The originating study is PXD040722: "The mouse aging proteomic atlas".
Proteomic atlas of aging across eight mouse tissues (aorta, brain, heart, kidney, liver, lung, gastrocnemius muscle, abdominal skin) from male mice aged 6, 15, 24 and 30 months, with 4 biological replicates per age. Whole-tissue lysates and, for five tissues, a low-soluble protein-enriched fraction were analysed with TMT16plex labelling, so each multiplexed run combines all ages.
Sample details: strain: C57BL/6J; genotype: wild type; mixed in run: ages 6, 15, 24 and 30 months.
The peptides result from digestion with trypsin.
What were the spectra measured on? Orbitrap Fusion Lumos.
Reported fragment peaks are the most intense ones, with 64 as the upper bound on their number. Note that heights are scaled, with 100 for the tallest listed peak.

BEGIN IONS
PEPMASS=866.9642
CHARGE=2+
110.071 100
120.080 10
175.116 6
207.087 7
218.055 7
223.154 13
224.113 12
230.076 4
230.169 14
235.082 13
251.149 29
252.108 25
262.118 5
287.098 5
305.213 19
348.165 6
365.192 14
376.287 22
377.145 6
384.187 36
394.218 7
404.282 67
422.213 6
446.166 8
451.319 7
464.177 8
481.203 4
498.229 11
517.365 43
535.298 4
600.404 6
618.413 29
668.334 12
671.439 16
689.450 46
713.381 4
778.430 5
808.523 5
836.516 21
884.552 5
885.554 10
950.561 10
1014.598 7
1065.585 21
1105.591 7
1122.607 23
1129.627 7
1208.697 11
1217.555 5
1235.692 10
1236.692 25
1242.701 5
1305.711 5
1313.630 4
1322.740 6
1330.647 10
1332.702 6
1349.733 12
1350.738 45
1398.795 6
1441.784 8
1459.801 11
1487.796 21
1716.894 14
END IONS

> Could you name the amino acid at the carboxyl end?
D = aspartate.

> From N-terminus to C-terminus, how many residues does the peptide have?
The peptide has 13 residues.

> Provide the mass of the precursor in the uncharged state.
1731.914 Da, the result of (m/z minus 1.00728) times 2.

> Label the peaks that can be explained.
y3 = 384.187; y4 = 498.229; y6 = 668.334; b1 = 404.282; b2 = 517.365; b3 = 618.413; b4 = 689.450; b5 = 836.516; b6 = 950.561; b7 = 1065.585; b8 = 1122.607; b9 = 1235.692; b10 = 1349.733; y4-NH3 = 481.203; b3-H2O = 600.404; b4-H2O = 671.439; b8-NH3 = 1105.591; b10-NH3 = 1332.702; a1 = 376.287; a5 = 808.523; internal-HL-CO = 223.154; internal-NH-CO = 224.113; internal-ND = 230.076; internal-HL = 251.149; internal-NH = 252.108; internal-FN = 262.118; internal-NDG = 287.098; internal-LNH = 365.192; internal-FND = 377.145; internal-GLNH = 422.213; imm. H = 110.071; imm. F = 120.080; intact tag = 305.213

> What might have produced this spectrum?
1. [TMTpro]-VITAFNDGLNHLD (very strong)

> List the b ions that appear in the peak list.
b1, b2, b3, b4, b5, b6, b7, b8, b9 and b10.

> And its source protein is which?
Hemoglobin subunit beta-1 (Hbb-b1, P02088), residues 68 to 80 (not unique: other genes encoding it, 2).

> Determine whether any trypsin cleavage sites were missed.
No.